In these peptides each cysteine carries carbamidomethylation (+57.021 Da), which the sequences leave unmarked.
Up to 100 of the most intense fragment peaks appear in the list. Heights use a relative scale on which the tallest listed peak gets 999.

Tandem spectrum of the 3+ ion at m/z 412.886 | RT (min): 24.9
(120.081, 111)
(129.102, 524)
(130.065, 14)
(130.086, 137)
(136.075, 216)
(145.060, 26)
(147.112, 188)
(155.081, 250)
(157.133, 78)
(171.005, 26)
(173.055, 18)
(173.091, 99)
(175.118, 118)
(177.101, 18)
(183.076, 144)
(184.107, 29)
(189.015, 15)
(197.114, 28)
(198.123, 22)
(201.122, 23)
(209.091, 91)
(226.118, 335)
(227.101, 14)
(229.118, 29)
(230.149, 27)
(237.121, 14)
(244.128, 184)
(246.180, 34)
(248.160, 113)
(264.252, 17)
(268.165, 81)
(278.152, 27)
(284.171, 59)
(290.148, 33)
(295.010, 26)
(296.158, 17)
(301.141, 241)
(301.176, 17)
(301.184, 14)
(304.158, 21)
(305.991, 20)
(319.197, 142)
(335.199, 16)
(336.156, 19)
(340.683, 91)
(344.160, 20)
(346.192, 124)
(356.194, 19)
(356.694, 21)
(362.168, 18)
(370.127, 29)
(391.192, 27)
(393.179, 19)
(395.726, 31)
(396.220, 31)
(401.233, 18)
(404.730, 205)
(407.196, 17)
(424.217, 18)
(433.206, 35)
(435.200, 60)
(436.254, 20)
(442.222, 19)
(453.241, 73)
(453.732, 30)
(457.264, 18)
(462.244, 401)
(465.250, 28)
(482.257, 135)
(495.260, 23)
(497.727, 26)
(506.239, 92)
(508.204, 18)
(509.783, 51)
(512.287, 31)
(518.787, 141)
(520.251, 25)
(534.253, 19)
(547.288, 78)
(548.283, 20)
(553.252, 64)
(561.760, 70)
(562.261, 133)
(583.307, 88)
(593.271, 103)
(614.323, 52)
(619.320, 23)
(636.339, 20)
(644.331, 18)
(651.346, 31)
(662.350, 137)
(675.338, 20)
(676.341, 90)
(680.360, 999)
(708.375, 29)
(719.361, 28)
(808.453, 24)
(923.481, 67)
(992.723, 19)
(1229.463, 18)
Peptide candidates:
  EAIDKPTYATK	near certain
Modified residues: none
Monoisotopic mass: 1235.6398 Da
Protein: Actin-related protein 3B (ACTR3B, Q9P1U1)
Neutral mass: 1235.636 Da
Order not fixed by the main ion series: E1-A2
Interpreted peaks:
m/z 129.102: y1-H2O
m/z 130.086: y1-NH3
m/z 136.075: Imm-Y
m/z 147.112: y1
m/z 173.091: a2
m/z 183.076: b2-H2O
m/z 201.122: internal-ID-CO
m/z 229.118: internal-ID
m/z 230.149: y2-H2O
m/z 244.128: internal-DK
m/z 248.160: y2
m/z 296.158: b3-H2O
m/z 301.184: y3-H2O
m/z 319.197: y3
m/z 336.156: internal-TYA
m/z 340.683: y6^2+
m/z 344.160: internal-PTY-H2O
m/z 346.192: y9^3+
m/z 362.168: internal-PTY
m/z 395.726: y7-H2O^2+
m/z 396.220: y7-NH3^2+
m/z 404.730: y7^2+
m/z 433.206: internal-PTYA
m/z 453.241: y8-H2O^2+
m/z 453.732: y8-NH3^2+
m/z 462.244: y8^2+
m/z 482.257: y4
m/z 509.783: y9-H2O^2+
m/z 518.787: y9^2+
m/z 534.253: internal-PTYAT
m/z 583.307: y5
m/z 636.339: b6-H2O
m/z 662.350: y6-H2O
m/z 680.360: y6
m/z 808.453: y7
m/z 923.481: y8

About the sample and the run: Sampled organism(s): Homo sapiens. The technique used to fragment the peptides was HCD.